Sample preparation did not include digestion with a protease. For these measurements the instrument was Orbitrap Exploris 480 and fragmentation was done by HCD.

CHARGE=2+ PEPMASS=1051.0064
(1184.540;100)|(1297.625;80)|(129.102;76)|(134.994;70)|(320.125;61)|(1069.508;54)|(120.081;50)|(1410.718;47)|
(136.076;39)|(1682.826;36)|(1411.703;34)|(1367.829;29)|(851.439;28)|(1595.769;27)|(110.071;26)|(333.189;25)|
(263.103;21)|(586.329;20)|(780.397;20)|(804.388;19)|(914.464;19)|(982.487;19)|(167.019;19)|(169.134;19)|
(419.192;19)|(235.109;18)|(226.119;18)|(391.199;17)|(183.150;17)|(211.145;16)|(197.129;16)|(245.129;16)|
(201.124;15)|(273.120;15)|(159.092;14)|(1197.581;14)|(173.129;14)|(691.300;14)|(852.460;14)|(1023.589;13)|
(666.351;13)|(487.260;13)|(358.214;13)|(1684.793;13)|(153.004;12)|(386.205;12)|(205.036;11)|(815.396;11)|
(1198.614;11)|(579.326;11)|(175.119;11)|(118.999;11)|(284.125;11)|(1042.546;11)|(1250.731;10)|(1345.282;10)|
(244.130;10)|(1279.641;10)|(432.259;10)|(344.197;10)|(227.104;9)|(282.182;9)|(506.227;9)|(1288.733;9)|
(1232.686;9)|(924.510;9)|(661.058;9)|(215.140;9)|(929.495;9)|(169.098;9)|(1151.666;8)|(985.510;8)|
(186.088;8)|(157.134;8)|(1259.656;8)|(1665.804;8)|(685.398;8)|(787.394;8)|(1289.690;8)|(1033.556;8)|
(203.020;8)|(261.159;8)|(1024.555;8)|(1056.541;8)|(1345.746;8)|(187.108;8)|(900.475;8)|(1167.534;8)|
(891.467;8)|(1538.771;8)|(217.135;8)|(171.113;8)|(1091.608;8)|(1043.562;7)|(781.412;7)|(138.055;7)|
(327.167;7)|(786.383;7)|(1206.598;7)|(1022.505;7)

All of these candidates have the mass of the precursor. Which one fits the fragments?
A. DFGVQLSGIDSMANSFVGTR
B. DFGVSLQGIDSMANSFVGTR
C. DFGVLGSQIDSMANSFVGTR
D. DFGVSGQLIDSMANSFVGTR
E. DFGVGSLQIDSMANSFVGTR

D (DFGVSGQLIDSMANSFVGTR). Number of matched b and y ions: 16 for A, 18 for B, 16 for C, 21 for D and 17 for E.

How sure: 0.99
Explained peaks:
120.081  immonium F
169.098  int. VS-H2O
175.119  y1
186.088  int. GQ
187.108  int. VS
226.119  int. GVS-H2O
235.109  a2
244.130  int. GVS
263.103  b2
273.120  int. SGQ
320.125  b3
333.189  y3
386.205  int. SGQL
391.199  a4
419.192  b4
432.259  y4
506.227  b5
579.326  y5
666.351  y6
691.300  b7
780.397  y7
786.383  b8-H2O
804.388  b8
851.439  y8
982.487  y9
1069.508  y10
1184.540  y11
1297.625  y12
1410.718  y13
1538.771  y14
1595.769  y15
1665.804  y16-NH3
1682.826  y16